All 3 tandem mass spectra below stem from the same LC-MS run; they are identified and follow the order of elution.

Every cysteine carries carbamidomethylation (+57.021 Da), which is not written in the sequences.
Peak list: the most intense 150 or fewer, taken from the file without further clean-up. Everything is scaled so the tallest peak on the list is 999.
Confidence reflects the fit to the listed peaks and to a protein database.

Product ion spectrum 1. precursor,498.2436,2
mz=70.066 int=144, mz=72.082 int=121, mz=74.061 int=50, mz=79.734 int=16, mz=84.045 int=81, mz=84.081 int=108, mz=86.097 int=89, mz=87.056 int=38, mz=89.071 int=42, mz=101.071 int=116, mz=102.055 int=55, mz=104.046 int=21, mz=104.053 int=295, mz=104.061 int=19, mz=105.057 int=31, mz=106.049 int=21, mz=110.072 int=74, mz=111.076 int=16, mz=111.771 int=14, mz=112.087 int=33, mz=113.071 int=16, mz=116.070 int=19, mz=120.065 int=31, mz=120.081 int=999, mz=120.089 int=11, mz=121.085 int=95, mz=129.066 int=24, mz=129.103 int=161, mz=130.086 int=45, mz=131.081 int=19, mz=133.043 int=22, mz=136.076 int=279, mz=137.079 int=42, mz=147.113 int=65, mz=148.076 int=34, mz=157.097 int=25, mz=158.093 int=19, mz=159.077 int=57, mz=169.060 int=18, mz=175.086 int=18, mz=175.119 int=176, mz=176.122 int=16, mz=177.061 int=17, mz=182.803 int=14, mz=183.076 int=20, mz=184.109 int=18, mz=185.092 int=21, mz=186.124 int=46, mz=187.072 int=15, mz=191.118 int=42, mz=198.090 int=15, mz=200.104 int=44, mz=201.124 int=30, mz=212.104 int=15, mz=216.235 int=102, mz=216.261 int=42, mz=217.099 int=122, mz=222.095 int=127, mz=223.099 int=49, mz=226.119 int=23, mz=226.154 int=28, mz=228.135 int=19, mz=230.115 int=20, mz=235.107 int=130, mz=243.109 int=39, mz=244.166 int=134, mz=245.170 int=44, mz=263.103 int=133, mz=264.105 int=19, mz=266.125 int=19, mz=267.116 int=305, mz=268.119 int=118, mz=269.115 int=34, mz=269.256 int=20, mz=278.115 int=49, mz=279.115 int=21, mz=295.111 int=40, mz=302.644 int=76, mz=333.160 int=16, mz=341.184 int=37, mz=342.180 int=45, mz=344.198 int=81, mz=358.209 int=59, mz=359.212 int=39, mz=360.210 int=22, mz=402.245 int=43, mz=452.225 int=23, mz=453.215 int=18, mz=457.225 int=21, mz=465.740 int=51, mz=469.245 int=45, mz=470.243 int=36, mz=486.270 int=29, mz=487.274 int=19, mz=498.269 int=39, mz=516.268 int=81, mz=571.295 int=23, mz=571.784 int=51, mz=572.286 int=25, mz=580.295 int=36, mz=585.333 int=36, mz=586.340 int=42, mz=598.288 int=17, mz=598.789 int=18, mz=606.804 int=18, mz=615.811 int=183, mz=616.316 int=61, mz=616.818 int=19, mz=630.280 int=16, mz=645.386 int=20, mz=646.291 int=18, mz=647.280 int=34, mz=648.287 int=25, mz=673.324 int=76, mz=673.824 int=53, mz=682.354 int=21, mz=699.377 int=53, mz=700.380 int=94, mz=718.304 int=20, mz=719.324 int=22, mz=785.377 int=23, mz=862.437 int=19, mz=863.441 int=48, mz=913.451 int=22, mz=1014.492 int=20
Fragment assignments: [(70.066, "imm(P)"), (72.082, "imm(V)"), (84.045, "imm(Q-NH3)"), (84.081, "imm(K-NH3)"), (87.056, "imm(N)"), (101.071, "imm(Q)"), (104.053, "imm(M)"), (105.057, "imm(M) isotope"), (129.103, "y(1)-H2O"), (130.086, "y(1)-NH3"), (136.076, "imm(Y)"), (137.079, "imm(Y) isotope"), (147.113, "y(1)"), (226.154, "y(2)-H2O"), (244.166, "y(2)"), (245.170, "y(2) isotope"), (267.116, "a(2)"), (268.119, "a(2) isotope"), (295.111, "b(2)"), (341.184, "y(3)-NH3"), (342.180, "int. NVQ"), (358.209, "y(3)"), (469.245, "y(4)-NH3"), (486.270, "y(4)"), (487.274, "y(4) isotope"), (585.333, "y(5)"), (586.340, "y(5) isotope"), (682.354, "y(6)-NH3"), (699.377, "y(6)"), (700.380, "y(6) isotope"), (862.437, "y(7)"), (863.441, "y(7) isotope")]
Potential peptides:
#1 MYNVQNPK with an M+2 precursor (fairly high, 90%)
Chemical formula: C43H68N12O13S | Calculated mass: 992.4750 Da | From protein: Large ribosomal subunit protein eL6 (EmuJ_000446300, A0A068XXS3)

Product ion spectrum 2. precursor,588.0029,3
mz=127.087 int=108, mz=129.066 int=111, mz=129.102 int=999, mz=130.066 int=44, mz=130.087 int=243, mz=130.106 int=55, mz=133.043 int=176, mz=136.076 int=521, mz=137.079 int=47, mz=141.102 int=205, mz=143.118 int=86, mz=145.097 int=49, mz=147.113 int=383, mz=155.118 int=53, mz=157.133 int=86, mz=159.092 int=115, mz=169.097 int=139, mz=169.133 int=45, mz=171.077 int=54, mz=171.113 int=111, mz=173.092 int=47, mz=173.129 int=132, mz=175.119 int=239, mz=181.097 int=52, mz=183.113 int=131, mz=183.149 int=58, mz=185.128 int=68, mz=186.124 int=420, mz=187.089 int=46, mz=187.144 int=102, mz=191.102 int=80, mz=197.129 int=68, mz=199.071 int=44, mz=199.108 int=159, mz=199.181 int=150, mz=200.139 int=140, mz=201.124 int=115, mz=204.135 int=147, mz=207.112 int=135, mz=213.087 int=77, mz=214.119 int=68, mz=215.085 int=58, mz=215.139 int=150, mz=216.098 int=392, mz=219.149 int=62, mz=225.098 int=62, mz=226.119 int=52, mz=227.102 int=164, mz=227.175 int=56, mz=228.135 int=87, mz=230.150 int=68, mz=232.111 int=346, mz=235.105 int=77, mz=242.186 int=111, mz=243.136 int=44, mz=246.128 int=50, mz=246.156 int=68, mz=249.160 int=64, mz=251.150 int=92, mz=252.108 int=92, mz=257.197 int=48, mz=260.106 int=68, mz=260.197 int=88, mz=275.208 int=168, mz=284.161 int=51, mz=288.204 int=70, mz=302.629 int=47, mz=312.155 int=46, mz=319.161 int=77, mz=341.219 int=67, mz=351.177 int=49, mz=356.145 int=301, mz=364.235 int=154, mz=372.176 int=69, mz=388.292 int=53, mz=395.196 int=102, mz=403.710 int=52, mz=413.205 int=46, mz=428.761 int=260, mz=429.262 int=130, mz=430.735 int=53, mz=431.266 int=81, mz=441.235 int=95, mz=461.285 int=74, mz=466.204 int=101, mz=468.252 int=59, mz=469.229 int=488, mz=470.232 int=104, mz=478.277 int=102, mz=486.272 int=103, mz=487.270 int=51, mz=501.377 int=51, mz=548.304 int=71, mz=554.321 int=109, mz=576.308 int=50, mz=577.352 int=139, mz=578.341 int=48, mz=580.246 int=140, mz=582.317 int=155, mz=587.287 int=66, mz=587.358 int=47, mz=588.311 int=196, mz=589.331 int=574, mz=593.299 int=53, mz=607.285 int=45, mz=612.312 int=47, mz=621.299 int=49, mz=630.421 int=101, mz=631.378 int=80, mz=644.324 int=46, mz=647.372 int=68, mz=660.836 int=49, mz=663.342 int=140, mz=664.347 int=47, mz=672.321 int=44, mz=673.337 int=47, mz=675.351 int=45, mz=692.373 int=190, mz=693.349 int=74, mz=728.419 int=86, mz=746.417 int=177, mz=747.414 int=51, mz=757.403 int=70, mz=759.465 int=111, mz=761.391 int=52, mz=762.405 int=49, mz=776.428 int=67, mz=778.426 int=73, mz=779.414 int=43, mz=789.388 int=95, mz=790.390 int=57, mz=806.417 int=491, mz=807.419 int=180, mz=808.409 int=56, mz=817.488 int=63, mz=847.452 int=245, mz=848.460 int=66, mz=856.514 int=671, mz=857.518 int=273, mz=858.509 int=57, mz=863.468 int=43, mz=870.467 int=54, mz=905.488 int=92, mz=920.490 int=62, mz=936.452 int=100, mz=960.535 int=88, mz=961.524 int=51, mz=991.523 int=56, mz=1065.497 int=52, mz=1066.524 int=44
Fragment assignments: [(129.102, "y(1)-H2O"), (130.087, "y(1)-NH3"), (130.106, "y(1)-H2O isotope"), (147.113, "y(1)"), (199.181, "a(2)"), (227.175, "b(2)"), (257.197, "y(2)-H2O"), (275.208, "y(2)"), (351.177, "int. HNV"), (356.145, "int. PEE"), (364.235, "b(3)"), (372.176, "int. EEL"), (388.292, "y(3)"), (395.196, "b(7)-NH3(2+)"), (403.710, "b(7)(2+)"), (428.761, "y(7)(2+)"), (429.262, "y(7)(2+) isotope"), (466.204, "int. HNVD"), (469.229, "int. PEEL"), (470.232, "int. PEEL isotope"), (478.277, "b(4)"), (501.377, "y(4)"), (577.352, "b(5)"), (582.317, "int. PEELI"), (630.421, "y(5)"), (675.351, "b(6)-NH3"), (692.373, "b(6)"), (759.465, "y(6)"), (778.426, "a(7)"), (789.388, "b(7)-NH3"), (790.390, "b(7)-NH3 isotope"), (806.417, "b(7)"), (807.419, "b(7) isotope"), (856.514, "y(7)"), (857.518, "y(7) isotope"), (905.488, "b(8)")]
Potential peptides:
#1 LLHNVDNVPEELIKK with an M+1 precursor (high, 99%)
Chemical formula: C79H133N21O24 | Calculated mass: 1759.9832 Da | From protein: Eukaryotic translation initiation factor 3 subunit E (A0A068Y1Y4)

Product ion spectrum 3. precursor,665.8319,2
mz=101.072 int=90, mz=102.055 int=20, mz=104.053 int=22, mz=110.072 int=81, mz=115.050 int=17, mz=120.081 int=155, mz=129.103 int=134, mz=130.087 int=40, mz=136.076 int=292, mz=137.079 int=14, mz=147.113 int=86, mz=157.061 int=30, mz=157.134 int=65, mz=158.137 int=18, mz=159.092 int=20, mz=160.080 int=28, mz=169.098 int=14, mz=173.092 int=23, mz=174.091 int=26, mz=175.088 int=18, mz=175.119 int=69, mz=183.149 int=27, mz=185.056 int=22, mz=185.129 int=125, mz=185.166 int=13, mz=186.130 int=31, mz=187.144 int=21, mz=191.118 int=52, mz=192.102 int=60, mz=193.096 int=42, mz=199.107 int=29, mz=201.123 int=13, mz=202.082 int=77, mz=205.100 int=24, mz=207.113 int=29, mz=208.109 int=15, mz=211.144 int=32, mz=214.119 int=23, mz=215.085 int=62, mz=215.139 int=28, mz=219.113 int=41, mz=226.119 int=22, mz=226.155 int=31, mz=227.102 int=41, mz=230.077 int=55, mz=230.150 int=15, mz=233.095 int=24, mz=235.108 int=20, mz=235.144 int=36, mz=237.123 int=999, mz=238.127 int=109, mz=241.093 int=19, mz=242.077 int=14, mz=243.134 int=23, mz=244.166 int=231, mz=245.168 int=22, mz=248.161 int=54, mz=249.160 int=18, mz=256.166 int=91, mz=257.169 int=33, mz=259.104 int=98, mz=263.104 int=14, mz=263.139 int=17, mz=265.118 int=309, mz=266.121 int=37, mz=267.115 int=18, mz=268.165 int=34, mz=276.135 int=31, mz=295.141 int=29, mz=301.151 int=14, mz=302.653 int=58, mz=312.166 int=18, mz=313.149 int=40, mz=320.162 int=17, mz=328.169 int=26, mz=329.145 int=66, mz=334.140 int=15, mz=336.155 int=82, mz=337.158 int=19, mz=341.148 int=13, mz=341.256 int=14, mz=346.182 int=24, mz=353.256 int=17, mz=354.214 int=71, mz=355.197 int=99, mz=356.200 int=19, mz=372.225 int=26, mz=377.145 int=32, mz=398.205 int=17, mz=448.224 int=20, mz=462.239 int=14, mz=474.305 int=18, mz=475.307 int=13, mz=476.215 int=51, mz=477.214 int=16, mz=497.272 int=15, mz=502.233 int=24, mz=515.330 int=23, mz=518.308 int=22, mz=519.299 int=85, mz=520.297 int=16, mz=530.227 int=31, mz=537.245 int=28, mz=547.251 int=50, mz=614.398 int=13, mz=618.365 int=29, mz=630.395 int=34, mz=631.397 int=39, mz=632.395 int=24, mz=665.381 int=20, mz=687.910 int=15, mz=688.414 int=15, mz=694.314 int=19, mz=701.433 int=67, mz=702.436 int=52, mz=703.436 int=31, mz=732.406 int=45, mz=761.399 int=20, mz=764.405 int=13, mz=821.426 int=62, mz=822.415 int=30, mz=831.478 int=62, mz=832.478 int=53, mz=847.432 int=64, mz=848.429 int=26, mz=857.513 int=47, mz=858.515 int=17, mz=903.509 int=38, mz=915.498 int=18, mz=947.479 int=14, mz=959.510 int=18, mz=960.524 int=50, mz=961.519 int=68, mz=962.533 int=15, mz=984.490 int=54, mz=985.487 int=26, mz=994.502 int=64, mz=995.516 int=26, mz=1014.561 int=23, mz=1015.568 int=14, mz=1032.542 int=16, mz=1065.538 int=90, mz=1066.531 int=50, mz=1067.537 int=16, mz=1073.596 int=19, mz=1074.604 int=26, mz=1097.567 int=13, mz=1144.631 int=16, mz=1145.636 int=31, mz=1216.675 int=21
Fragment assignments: [(101.072, "imm(Q)"), (120.081, "imm(F)"), (129.103, "y(1)-H2O"), (130.087, "y(1)-NH3"), (136.076, "imm(Y)"), (137.079, "imm(Y) isotope"), (147.113, "y(1)"), (191.118, "int. AF-CO"), (202.082, "int. DN-CO"), (207.113, "int. YA-CO"), (214.119, "int. NV"), (219.113, "int. AF"), (226.119, "int. QP"), (226.155, "y(2)-H2O"), (230.077, "int. DN"), (235.108, "int. YA"), (237.123, "a(2)"), (238.127, "a(2) isotope"), (244.166, "y(2)"), (245.168, "y(2) isotope"), (263.104, "int. FD"), (265.118, "b(2)"), (266.121, "b(2) isotope"), (276.135, "int. FQ"), (329.145, "int. DNV"), (334.140, "int. AFD"), (336.155, "b(3)"), (337.158, "b(3) isotope"), (354.214, "y(3)-H2O"), (355.197, "y(3)-NH3"), (356.200, "y(3)-NH3 isotope"), (372.225, "y(3)"), (377.145, "int. FDN"), (476.215, "int. FDNV"), (477.214, "int. FDNV isotope"), (519.299, "y(4)"), (618.365, "y(5)"), (732.406, "y(6)"), (847.432, "y(7)"), (848.429, "y(7) isotope"), (994.502, "y(8)"), (1065.538, "y(9)")]
Potential peptides:
#1 TYAFDNVFQPK with an M+1 precursor (high, 99%)
Chemical formula: C63H88N14O18 | Calculated mass: 1328.6401 Da | From protein: Kinesin-like protein (EmuJ_001025000, A0A068YK45)

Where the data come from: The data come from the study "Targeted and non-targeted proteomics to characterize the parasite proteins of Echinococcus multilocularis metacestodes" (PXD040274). Species of origin: Echinococcus multilocularis. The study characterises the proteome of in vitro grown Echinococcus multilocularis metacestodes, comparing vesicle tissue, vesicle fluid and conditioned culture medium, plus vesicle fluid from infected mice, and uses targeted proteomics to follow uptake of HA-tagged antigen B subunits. Vesicle tissue lysed in 8 M urea, reduced, alkylated, short SDS-PAGE, lane cut into five slices, in-gel trypsin digestion; nanoLC C18 40-min gradient on Q Exactive, data-dependent top-10 label-free acquisition. Sample details: material: metacestode vesicle tissue; method: nanoLC C18, Q Exactive, data-dependent label-free. Cleavage enzyme: trypsin. Fragmentation: HCD.